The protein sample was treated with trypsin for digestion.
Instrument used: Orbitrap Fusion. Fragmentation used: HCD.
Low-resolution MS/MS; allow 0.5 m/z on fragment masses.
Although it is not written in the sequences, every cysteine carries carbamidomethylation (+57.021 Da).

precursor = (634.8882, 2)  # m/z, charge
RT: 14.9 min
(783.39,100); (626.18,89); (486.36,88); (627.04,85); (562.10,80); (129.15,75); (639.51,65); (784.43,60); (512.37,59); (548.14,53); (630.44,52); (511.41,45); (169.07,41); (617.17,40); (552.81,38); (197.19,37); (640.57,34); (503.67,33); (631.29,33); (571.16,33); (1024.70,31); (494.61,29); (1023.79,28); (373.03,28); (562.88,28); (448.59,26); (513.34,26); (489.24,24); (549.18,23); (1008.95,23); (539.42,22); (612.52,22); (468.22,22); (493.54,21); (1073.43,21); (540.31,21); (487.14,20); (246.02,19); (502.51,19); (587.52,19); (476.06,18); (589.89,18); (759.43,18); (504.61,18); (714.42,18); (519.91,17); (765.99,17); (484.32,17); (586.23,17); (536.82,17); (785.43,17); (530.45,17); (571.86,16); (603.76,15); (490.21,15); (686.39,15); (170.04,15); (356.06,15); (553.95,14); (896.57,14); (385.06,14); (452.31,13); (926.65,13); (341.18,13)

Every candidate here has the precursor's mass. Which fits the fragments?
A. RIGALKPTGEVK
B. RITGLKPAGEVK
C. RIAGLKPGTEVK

Answer: C
Count of matched b and y ions: 7 for A, 5 for B and 9 for C.

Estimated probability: 0.99
Assignments:
precursor-H2O 2+: 626.18
b(11) 2+: 562.10
a(1): 129.15
b(6): 639.51
b(10) 2+: 512.37
y(6): 630.44
b(5): 511.41
b(6) isotope: 640.57
b(10): 1023.79
y(2): 246.02
b(3): 341.18